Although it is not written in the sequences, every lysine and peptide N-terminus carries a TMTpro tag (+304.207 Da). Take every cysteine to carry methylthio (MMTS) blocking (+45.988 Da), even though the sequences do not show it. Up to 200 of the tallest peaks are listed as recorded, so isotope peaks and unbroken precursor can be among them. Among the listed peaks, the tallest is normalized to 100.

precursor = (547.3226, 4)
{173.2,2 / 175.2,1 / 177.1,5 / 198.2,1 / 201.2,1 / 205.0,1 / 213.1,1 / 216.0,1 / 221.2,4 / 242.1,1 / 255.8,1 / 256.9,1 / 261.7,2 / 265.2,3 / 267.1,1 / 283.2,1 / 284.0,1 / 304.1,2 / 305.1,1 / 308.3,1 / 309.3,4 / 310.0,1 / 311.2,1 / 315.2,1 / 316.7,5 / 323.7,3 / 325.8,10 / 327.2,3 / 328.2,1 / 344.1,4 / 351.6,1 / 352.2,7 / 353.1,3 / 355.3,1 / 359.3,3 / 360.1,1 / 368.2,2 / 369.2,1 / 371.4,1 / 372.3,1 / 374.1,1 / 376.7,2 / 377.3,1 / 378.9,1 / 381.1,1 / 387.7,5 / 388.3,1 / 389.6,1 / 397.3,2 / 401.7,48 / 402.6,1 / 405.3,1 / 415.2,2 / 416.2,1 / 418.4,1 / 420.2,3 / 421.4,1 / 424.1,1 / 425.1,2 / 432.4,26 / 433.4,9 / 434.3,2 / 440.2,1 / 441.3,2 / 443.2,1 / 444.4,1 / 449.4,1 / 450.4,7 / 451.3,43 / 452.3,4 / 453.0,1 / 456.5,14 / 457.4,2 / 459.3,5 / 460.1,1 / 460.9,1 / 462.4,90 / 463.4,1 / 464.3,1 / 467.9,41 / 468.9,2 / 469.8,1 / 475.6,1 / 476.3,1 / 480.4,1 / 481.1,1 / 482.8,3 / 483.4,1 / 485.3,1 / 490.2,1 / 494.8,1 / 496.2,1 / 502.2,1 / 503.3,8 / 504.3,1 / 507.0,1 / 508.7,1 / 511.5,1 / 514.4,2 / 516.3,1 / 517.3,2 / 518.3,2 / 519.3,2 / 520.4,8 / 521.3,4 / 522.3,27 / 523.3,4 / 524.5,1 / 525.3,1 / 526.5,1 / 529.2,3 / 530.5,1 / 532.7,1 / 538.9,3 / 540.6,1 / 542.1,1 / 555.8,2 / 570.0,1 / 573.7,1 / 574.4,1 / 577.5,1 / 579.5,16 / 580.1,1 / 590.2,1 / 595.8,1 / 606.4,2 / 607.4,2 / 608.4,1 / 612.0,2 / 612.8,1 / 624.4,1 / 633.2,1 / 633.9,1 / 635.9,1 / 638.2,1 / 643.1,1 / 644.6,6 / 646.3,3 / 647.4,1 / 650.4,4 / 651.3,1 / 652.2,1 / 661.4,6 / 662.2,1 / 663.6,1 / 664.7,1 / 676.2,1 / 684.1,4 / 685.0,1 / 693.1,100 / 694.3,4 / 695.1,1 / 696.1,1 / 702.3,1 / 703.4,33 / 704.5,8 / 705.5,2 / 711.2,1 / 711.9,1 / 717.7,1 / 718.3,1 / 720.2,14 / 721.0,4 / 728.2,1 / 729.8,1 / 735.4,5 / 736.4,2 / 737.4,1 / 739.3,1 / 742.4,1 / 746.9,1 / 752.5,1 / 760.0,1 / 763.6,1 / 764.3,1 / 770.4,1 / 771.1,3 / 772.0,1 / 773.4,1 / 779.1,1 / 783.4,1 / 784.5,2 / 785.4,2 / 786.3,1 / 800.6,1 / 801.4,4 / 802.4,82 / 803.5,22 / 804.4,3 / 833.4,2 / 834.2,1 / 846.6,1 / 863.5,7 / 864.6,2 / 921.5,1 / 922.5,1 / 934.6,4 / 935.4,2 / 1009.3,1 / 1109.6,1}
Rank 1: DPEGVPPLLVSQQAK
Reliability: secure
Modified residues: only the fixed ones; Calculated mass: 2185.2604 Da; Mass error: +0.4 ppm; Share of listed intensity explained: 48%; Neutral mass: 2185.261 Da; Order not shown by the fragments: P7-V10, S11-Q12
Ion assignments:
y1	451.3
y2	522.3
y3	650.4
y3++	325.8
y9++	644.6
y10++	693.1
y12++	771.1
b1	420.2
b2	517.3
b3	646.3
b4	703.4
b5	802.4
b5++	401.7
b10++	661.4
b5-H2O	784.5
b1 isotope	421.4
y1 isotope	452.3
y2 isotope	523.3
b3 isotope	647.4
y3 isotope	651.3
b4 isotope	704.5
b5 isotope	803.5

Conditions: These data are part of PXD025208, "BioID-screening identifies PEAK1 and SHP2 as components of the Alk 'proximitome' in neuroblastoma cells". The material is from Homo sapiens. The digestion used trypsin. Acquisition: CID on Orbitrap Fusion Lumos. Expect fragment mass errors of up to 0.5 m/z.